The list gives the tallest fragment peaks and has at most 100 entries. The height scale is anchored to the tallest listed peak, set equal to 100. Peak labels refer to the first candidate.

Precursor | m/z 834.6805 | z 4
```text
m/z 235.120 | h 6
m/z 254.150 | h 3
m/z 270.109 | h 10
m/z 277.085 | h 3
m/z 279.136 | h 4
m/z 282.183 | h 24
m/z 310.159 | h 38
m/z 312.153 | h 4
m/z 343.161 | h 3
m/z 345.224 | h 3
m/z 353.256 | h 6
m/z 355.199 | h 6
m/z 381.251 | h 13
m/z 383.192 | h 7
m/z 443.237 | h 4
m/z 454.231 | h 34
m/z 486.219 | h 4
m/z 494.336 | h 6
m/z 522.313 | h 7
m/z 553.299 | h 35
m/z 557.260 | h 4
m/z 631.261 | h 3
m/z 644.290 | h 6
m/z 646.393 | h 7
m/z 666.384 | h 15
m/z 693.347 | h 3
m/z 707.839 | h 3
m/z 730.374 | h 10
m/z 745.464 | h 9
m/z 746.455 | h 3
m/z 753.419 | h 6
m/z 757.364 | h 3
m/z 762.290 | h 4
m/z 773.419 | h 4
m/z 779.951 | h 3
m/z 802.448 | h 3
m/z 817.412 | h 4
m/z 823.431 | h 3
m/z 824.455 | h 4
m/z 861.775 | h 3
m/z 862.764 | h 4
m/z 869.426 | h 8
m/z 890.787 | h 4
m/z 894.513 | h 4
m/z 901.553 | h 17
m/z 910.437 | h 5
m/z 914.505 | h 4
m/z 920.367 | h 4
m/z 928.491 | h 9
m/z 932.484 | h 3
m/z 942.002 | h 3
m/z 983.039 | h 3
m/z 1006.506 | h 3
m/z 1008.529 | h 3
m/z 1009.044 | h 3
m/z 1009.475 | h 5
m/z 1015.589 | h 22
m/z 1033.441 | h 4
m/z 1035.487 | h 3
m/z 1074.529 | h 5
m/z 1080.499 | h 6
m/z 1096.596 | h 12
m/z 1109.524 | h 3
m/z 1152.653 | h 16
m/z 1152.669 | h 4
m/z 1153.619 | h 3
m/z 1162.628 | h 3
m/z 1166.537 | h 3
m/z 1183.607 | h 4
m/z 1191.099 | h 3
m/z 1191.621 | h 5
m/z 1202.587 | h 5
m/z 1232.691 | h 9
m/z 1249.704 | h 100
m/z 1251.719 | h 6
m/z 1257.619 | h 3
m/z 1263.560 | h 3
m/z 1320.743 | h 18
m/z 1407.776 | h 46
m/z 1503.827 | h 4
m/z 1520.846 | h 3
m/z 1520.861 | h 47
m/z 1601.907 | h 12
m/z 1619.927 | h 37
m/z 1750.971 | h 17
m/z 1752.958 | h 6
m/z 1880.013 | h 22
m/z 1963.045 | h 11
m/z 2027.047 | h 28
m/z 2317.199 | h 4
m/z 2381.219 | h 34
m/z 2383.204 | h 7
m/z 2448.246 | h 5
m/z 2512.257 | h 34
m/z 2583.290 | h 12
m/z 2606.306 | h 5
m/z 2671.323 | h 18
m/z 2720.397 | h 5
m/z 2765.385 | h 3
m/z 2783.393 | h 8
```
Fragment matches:
mz,ion
345.224,y3
646.393,y6
745.464,y7
901.553,y9
1015.589,y10
1152.653,y11
1249.704,y12
1320.743,y13
1407.776,y14
1520.861,y15
1619.927,y16
1750.971,y17
1880.013,y18
2027.047,y19
2381.219,y20
2512.257,y21
2583.290,y22
861.775,y22(3+)
890.787,y23(3+)
2783.393,y24
270.109,b3
383.192,b4
454.231,b5
553.299,b6
666.384,b7
753.419,b8
824.455,b9
1503.827,y15-NH3
1601.907,y16-H2O
1963.045,y19-CH4SO
2765.385,y24-H2O
1035.487,b18-NH3(2+)
355.199,a4
235.120,int(PH)
277.085,int(M(ox)E)
282.183,int(PLA)
381.251,int(PLAV)
486.219,int(MK(bio))
494.336,int(PLAVL)
557.260,int(AMK(bio))
631.261,int(K(bio)M(ox)E)
644.290,int(SAMK(bio))
Peptide: GDPLAVLSAMK(bio)M(ox)EMVISAPHNGVVSTLAVR, 0.70 or GDPLAVLSAM(ox)K(bio)MEMVISAPHNGVVSTLAVR, 0.10 or GDPLAVLSAMK(bio)MEM(ox)VISAPHNGVVSTLAVR, 0.10
Localization is not certain.
Protein: Pyruvate carboxylase (SMACR_05967, A0A8S8ZUM7)
Position in protein: 1104-1133
Organism: Sordaria macrospora
Observed mass: 3334.693 Da

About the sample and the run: Sample: Sordaria macrospora. The sample: material: mycelium; medium: Sordaria Westergaard's medium with 50 nM biotin and 40 mg/L arginine; time: 4 days growth; treatment: biotin boost 10 µM, 30 min; extract: biotin affinity purification (Strep-Tactin). Protease used: trypsin. Acquisition instrument: Q Exactive HF. Note that fragments of known charge are reported as if singly charged.